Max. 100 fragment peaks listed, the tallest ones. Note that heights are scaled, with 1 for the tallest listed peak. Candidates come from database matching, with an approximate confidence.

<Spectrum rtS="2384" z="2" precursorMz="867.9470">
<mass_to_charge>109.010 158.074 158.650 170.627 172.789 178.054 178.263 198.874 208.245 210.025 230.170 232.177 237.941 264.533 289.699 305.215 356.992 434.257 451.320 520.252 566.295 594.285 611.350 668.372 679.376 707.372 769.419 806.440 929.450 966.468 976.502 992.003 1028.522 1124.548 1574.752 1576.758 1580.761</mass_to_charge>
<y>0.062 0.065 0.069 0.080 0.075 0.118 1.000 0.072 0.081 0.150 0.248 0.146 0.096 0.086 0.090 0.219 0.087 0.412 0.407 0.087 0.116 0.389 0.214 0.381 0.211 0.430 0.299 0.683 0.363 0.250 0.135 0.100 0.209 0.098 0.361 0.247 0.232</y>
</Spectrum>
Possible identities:
1. (tmtpro)-EC(cam)LVC(cam)TGC(cam)K(tmtpro) | 99%
Modified residues: a TMTpro tag on the N-terminus, carbamidomethylation on C2, carbamidomethylation on C5, carbamidomethylation on C8 and a TMTpro tag on K9; Molecular formula: C59[13C]14H125N15[15N]4O22S3; Observed mass: 1733.879 Da; Residues the ladder does not order: none
Fragment matches:
806.440 → b4
707.372 → b3
434.257 → b1
451.320 → y1
594.285 → b2
668.372 → y3
929.450 → y5
769.419 → y4
966.468 → b5
305.215 → tag ion
611.350 → y2
679.376 → a3
1028.522 → y6
566.295 → a2
1124.548 → b7

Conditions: Source species: Mus musculus. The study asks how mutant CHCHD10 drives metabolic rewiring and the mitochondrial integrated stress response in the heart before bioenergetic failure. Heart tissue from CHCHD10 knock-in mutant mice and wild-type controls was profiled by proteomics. Experimental condition: material: heart. The proteins were cleaved with trypsin. How were the spectra acquired? On Orbitrap Fusion Lumos, using HCD.